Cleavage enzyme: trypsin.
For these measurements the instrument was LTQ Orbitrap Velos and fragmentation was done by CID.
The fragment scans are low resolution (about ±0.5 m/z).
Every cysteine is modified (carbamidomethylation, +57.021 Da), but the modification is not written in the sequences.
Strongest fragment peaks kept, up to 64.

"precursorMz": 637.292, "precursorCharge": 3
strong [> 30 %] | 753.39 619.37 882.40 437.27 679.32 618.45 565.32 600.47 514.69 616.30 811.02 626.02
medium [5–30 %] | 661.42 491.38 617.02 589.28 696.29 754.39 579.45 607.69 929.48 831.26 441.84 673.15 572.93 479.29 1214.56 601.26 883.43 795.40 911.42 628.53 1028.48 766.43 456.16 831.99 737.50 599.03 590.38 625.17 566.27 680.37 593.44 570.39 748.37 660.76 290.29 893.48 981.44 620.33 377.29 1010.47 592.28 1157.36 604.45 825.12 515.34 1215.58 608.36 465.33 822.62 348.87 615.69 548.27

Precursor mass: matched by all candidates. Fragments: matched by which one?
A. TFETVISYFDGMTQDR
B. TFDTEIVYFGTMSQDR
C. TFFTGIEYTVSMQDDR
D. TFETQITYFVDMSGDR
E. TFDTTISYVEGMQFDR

TFDTTISYVEGMQFDR, labeled E. Matched b and y ions: 6 for A, 4 for B, 2 for C, 7 for D and 22 for E.

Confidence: 0.99
Fragment annotation: [(753.39, "y6"), (882.40, "y7"), (437.27, "y3"), (679.32, "b6"), (565.32, "y4"), (514.69, "b9^2+"), (616.30, "y10^2+"), (811.02, "b14^2+"), (661.42, "b6-18"), (491.38, "y8^2+"), (696.29, "y5"), (754.39, "y6 M+1"), (579.45, "b10^2+"), (929.48, "b8"), (441.84, "y7^2+"), (673.15, "y11^2+ or b12^2+"), (572.93, "y9^2+"), (1214.56, "b11"), (883.43, "y7 M+1"), (911.42, "b8-18"), (1028.48, "b9"), (766.43, "b7"), (737.50, "b13^2+"), (599.03, "b11-18^2+"), (680.37, "b6 M+1"), (570.39, "b10-18^2+"), (748.37, "b7-18"), (290.29, "y2"), (981.44, "y8"), (377.29, "y6^2+"), (1215.58, "b11 M+1"), (822.62, "y14-18^2+"), (348.87, "y5^2+")]